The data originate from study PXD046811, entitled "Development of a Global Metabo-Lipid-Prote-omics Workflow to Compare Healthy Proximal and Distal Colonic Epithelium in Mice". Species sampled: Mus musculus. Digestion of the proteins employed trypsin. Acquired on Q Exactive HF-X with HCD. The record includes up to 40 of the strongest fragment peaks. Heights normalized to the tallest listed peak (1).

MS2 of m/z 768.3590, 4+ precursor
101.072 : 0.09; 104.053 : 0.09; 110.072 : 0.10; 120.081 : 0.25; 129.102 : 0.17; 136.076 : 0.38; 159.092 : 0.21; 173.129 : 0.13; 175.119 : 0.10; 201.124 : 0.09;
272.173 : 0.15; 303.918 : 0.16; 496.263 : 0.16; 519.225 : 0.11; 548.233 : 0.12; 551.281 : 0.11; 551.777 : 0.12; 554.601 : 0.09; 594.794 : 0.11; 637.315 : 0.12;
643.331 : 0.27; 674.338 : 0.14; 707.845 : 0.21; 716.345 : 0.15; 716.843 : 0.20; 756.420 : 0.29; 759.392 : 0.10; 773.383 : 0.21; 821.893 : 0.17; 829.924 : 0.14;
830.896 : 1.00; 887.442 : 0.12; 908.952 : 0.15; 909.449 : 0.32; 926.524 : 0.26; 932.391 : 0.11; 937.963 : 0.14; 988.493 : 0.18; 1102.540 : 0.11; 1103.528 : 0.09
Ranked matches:
- M(+15.99)KENPMANYTTIPTEVMDHTISPFMR: 0.85
- another sequence or form: 0.15
Modifications: oxidation on M1
Monoisotopic mass: 3069.4068 Da
Intensity explained: 46%
Bond coverage: 10 of 25
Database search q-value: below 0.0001
Taxon: Mus musculus
Fragment assignments: 104.053 -> immonium M; 110.072 -> immonium H; 120.081 -> immonium F; 136.076 -> immonium Y; 173.129 -> int(IS-CO); 175.119 -> y1; 201.124 -> int(IS); 519.225 -> b4; 548.233 -> b9^2; 637.315 -> y5; 821.893 -> y14-H2O^2; 830.896 -> y14^2; 887.442 -> y15^2; 932.391 -> b8; 937.963 -> y16^2; 988.493 -> y8; 1103.528 -> y9
Likely co-fragmented peptide: IRFHDFLGDSWGILFSHPR, charge 3, m/z 767.40; its peaks: 272.173 -> y2; 496.263 -> y4; 643.331 -> y5; 756.420 -> y6; 926.524 -> y8